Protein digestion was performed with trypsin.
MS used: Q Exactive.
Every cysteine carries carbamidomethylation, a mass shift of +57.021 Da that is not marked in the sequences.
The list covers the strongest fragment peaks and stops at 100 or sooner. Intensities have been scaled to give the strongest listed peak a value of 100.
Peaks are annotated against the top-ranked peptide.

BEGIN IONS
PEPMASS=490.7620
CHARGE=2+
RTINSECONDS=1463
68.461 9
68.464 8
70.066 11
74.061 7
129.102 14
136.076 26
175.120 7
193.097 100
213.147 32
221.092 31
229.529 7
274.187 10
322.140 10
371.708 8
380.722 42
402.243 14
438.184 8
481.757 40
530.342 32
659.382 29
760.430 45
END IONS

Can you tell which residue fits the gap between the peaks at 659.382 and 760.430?
The step is 101.048; threonine (T) has residue mass 101.048 and matches it.

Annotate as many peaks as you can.
175.120 (y1); 274.187 (y2); 402.243 (y3); 530.342 (y4); 659.382 (y5); 760.430 (y6); 380.722 (y6^2+); 221.092 (b2); 322.140 (b3); 371.708 (y6-H2O^2+); 193.097 (a2); 481.757 (prec-H2O^2+); 74.061 (immonium T); 136.076 (immonium Y)

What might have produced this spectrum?
GYTEKQVR
How sure: 99%
Lower-ranked matches: none

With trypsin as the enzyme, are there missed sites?
Yes: after K5 (1 in all).

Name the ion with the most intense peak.
The identity of the m/z 193.097 peak is a2: the first 2 residues (GY), charge 1+, minus CO.

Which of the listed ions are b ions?
b2 and b3.

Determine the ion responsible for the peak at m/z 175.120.
The ion at m/z 175.120 is y1, corresponding to the last residue (R), charge 1+.